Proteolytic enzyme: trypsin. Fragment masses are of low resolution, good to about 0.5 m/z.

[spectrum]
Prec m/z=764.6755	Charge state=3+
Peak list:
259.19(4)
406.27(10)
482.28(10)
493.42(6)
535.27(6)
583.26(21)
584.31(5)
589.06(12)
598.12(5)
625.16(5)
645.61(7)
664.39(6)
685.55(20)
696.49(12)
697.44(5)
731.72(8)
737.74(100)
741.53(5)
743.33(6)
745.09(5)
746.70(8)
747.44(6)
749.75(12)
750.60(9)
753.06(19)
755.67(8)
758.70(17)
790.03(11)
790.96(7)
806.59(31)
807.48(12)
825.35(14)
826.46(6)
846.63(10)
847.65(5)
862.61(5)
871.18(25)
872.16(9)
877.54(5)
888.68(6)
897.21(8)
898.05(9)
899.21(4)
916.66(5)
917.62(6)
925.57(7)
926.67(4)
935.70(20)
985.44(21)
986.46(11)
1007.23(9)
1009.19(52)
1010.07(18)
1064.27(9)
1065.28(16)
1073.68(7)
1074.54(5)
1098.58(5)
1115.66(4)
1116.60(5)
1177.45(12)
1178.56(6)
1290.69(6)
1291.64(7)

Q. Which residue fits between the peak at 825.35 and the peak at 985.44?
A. The peaks are 160.09 apart, matching cysteine (C) with carbamidomethylation with residue mass 160.03.

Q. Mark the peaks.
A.
* 482.28 = y(4)
* 583.26 = y(5) +T
* 696.49 = y(6) +I
* 825.35 = y(7) +E
* 985.44 = y(8) +C[Carbamidomethyl]
* 493.42 = y(8)^2
* 1098.58 = y(9) +L
* 685.55 = y(11)^2 +RD
* 749.75 = y(12)^2 +E
* 806.59 = y(13)^2 +L
* 871.18 = y(14)^2 +E
* 935.70 = y(15)^2 +E
* 1009.19 = y(16)^2 +F
* 535.27 = b(4)-NH3
* 1177.45 = b(9)-NH3
* 790.03 = b(12)-H2O^2
* 846.63 = b(13)-H2O^2
* 925.57 = b(15)-H2O^2
* 758.70 = precursor-H2O^3
* 584.31 = y(5) isotope
* 697.44 = y(6) isotope
* 826.46 = y(7) isotope
* 986.46 = y(8) isotope
* 1178.56 = b(9)-NH3 isotope

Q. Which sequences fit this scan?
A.
1. QM[Oxidation]FEELERDLC[Carbamidomethyl]EITGYDK (confidence 99%)

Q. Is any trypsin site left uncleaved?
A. The count is 1, after R8.

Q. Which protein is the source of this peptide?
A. Glycine cleavage system P protein (A0A8W8JE63), residues 582 to 599.

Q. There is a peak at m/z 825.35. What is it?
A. The ion at m/z 825.35 is y(7), corresponding to the last 7 residues (EITGYDK), charge 1+.

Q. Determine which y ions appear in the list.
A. y4, y5, y6, y7, y8, y9, y11, y12, y13, y14, y15 and y16.